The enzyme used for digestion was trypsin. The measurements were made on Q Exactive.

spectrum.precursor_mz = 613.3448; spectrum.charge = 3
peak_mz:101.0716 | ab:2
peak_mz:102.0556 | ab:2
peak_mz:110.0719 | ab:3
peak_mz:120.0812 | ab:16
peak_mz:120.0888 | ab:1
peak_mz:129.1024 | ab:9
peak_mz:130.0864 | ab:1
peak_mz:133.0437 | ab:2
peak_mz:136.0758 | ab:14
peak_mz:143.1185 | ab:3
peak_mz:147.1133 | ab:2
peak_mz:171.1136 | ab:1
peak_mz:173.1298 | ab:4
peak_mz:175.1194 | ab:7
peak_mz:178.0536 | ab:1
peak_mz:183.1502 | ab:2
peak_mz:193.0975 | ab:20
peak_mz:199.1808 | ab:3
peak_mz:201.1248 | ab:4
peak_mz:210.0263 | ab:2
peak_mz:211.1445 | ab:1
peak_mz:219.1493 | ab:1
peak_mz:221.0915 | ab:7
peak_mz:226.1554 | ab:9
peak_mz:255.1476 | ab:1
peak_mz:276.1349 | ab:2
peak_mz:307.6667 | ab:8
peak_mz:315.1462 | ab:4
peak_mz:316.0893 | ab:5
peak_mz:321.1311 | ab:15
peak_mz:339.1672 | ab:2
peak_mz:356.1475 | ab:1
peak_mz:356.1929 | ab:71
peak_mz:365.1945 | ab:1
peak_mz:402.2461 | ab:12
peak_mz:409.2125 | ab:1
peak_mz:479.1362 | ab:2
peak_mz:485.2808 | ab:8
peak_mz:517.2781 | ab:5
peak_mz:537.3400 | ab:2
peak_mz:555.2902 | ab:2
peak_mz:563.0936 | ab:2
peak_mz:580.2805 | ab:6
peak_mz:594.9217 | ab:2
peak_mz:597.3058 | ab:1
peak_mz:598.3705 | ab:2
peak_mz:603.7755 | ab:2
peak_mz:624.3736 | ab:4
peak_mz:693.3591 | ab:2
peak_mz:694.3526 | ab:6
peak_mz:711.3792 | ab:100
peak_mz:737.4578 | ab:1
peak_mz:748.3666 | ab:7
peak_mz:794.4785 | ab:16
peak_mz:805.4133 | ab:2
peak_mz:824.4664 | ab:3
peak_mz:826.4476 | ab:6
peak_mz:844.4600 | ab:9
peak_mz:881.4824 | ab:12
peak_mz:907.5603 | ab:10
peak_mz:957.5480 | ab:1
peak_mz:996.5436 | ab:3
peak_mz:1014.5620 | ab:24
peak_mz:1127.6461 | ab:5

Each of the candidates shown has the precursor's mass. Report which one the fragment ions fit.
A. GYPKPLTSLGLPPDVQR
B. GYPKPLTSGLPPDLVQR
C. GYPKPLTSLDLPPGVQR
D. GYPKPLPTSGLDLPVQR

It is A, GYPKPLTSLGLPPDVQR.

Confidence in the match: 99%
Assignments:
mz,ion
101.0716,immonium Q
136.0758,immonium Y
143.1185,LG-CO internal
171.1136,LG internal
173.1298,SL-CO internal
175.1194,y1
183.1502,PL-CO internal
193.0975,a2
201.1248,SL internal
211.1445,PL internal
221.0915,b2
226.1554,PK internal
307.6667,y5++
356.1929,y6++
402.2461,y3
517.2781,y4
537.3400,PKPLT internal
597.3058,y5-NH3
624.3736,PKPLTS internal
694.3526,y6-NH3
711.3792,y6
824.4664,y7
826.4476,b8-H2O
844.4600,b8
881.4824,y8
957.5480,b9
996.5436,b10-H2O
1014.5620,b10
1127.6461,b11